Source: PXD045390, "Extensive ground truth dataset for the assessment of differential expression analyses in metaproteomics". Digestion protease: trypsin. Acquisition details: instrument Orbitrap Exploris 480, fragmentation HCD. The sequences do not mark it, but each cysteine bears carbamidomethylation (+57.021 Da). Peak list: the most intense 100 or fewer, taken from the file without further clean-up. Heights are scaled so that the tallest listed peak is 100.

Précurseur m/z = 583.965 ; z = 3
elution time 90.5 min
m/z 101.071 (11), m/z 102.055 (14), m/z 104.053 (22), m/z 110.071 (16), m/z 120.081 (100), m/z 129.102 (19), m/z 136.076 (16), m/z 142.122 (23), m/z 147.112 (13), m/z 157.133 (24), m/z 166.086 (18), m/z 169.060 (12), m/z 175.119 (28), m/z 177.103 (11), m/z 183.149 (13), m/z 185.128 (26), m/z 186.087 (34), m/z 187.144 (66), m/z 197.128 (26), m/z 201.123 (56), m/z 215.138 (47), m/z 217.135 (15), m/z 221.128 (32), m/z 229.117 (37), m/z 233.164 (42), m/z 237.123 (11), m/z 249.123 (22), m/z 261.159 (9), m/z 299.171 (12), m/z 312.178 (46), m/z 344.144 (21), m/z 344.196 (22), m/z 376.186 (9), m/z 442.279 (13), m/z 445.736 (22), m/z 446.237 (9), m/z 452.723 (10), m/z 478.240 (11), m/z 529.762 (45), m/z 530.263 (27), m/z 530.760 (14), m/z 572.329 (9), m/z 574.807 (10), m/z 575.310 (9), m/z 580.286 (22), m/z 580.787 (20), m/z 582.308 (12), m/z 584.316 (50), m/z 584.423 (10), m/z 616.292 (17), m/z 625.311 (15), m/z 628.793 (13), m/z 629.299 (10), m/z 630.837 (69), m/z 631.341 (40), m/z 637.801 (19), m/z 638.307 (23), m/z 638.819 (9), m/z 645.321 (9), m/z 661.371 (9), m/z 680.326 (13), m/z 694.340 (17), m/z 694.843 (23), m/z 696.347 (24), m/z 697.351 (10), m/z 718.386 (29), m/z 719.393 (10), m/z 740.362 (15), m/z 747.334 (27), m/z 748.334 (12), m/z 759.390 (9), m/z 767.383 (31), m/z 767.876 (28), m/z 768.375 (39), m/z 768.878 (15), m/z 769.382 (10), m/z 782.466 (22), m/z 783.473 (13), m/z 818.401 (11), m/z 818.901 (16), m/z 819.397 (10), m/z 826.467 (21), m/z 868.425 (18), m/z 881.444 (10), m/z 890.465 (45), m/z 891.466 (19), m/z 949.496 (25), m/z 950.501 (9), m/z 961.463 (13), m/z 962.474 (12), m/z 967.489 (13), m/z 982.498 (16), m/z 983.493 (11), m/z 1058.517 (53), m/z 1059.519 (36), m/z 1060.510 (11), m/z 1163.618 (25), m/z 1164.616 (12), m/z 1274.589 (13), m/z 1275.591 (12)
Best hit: ITFIDTPGHAAFTAMR with an M+1 precursor, probability 0.90
Intensity explained: 40%
Bonds covered: 13 of 15
Residues whose order the peaks leave open: T13-M15
Fragment annotation:
175.119: y1
478.240: y4
625.311: y5
696.347: y6
767.383: y7
452.723: y8^2
961.463: y9
1058.517: y10
529.762: y10^2
580.286: y11^2
1274.589: y12
637.801: y12^2
694.340: y13^2
818.401: y15^2
215.138: b2
982.498: b9
628.793: y12-H2O^2
197.128: b2-H2O
344.196: b3-H2O
187.144: a2
376.186: int(FID)
104.053: immonium M
110.071: immonium H
120.081: immonium F
530.263: y10^2 isotope
530.760: y10^2 2nd isotope
580.787: y11^2 isotope
629.299: y12-H2O^2 isotope
638.307: y12^2 isotope
694.843: y13^2 isotope
697.351: y6 isotope
818.901: y15^2 isotope
819.397: y15^2 2nd isotope
962.474: y9 isotope
983.493: b9 isotope
1059.519: y10 isotope
1275.591: y12 isotope
Probable second peptide in the scan: VEDFPPVVQAELDHR (3+, m/z 584.30): b2 229.117, y2 312.178, b3 344.144, y6 740.362, y7 868.425, y8 967.489, y10 1163.618